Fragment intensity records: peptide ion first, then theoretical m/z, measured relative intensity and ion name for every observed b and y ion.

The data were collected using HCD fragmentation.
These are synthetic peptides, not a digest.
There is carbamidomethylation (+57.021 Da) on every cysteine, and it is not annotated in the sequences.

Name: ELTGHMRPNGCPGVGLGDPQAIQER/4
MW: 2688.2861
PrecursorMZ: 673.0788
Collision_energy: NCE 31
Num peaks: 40
175.119 130 y1
243.134 40 b2
273.156 20 y4++
304.162 60 y2
372.704 10 y6++
418.522 20 b11+++
421.230 999 y7++
432.220 240 y3
461.732 20 b8++
469.880 40 b13+++
478.743 20 y8++
521.910 20 b15+++
538.262 60 b5
545.304 370 y4
547.264 30 b10++
616.341 759 y5
627.279 270 b11++
649.305 10 b19+++
669.302 60 b6
674.338 10 y19+++
704.316 529 b13++
744.400 290 y6
753.851 340 b14++
782.361 639 b15++
816.394 30 y23+++
825.404 110 b7
838.903 80 b16++
841.453 709 y7
867.414 70 b17++
922.456 10 b8
924.928 400 b18++
956.480 60 y8
973.454 10 b19++
1013.501 110 y9
1036.499 20 b9
1037.483 20 b20++
1093.521 20 b10
1183.607 20 y11
1253.551 100 b11
1407.626 20 b13

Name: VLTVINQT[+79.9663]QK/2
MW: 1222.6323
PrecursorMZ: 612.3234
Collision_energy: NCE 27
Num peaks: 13
147.113 60 y1
213.160 360 b2
314.207 210 b3
406.189 60 y6++
413.276 70 b4
506.247 380 y8++
562.789 80 y9++
584.244 40 y4
698.287 330 y5
811.371 619 y6
910.439 280 y7
1011.487 999 y8
1124.571 40 y9

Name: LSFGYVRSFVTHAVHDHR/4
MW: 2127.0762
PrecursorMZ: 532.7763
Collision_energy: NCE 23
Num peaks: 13
175.119 11 y1
201.123 185 b2
312.178 130 y2
367.688 11 y6++
520.943 11 y13+++
564.264 11 y4
575.297 33 y14+++
594.305 250 y15+++
606.309 43 b16+++
643.327 999 y16+++
663.332 11 y5
667.345 11 b6
672.338 739 y17+++

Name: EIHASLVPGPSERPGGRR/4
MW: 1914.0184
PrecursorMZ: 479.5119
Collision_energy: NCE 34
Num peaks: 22
130.085 50 y3+++
175.119 300 y1
226.119 70 b4++
271.662 10 y5++
337.853 130 y9+++
349.712 40 y6++
356.860 30 y10+++
380.193 120 b3
389.211 350 y11+++
414.233 20 y7++
451.230 140 b4
457.749 70 y8++
506.276 330 y9++
534.786 569 y10++
538.262 200 b5
542.316 40 y5
544.790 20 b11++
558.305 30 y16+++
583.313 999 y11++
632.847 30 y12++
651.346 180 b6
750.414 70 b7

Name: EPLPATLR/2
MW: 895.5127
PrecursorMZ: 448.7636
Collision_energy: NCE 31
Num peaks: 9
175.119 70 y1
227.103 20 b2
279.174 559 y5++
288.203 40 y2
335.716 20 y6++
389.251 150 y3
460.288 260 y4
557.341 999 y5
670.425 160 y6

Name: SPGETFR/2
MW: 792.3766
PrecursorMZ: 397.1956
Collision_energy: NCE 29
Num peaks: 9
175.119 120 y1
185.092 130 b2
242.114 30 b3
322.187 30 y2
353.680 679 y6++
423.235 180 y3
552.278 170 y4
609.299 999 y5
706.352 80 y6

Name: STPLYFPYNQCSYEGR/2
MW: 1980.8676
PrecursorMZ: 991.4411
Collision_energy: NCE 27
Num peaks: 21
189.087 10 b2
232.140 40 y2
286.140 30 b3
361.183 20 y3
399.224 80 b4
562.287 60 b5
611.278 20 y5
637.267 140 y10++
709.356 30 b6
710.801 140 y11++
771.309 40 y6
792.333 20 y12++
897.401 330 y14++
899.368 30 y7
1013.411 50 y8
1176.474 50 y9
1273.527 999 y10
1420.595 420 y11
1583.658 160 y12
1696.742 20 y13
1793.795 20 y14